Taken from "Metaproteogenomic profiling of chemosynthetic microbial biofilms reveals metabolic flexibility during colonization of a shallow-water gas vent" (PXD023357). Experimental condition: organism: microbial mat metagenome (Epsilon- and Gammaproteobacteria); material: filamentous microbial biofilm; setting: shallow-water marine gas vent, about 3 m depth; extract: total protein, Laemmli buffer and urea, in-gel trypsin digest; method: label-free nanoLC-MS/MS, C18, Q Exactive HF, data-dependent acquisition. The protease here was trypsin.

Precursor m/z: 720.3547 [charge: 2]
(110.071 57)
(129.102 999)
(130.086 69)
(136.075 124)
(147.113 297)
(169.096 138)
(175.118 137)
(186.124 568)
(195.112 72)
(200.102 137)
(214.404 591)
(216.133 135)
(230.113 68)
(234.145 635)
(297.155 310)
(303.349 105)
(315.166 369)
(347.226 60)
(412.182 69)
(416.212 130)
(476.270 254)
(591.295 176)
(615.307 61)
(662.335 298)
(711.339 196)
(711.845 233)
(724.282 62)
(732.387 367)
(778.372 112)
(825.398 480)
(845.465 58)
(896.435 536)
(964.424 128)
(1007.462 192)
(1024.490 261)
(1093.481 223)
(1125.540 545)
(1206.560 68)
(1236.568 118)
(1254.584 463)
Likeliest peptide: GKETQAYADEISK, probability 99%
Formula: C61H98N16O24
Calculated mass: 1438.6940 Da
Cleavages seen: 11 of 12
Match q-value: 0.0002
Peak assignments: 129.102 y1-H2O, 234.145 y2, 186.124 b2, 1125.540 y10, 896.435 y8, 825.398 y7, 1254.584 y11, 315.166 b3, 297.155 b3-H2O, 662.335 y6, 147.113 y1, 1024.490 y9, 476.270 y4, 711.845 precursor-NH3 2+, 1093.481 b10, 1007.462 y9-NH3, 591.295 y5, 169.096 b2-NH3, 200.102 internal QA, 216.133 y2-H2O, 416.212 b4, 136.075 immonium Y, 1236.568 y11-H2O, 778.372 b7, 130.086 y1-NH3, 1206.560 b11, 230.113 internal TQ, 615.307 b6, 347.226 y3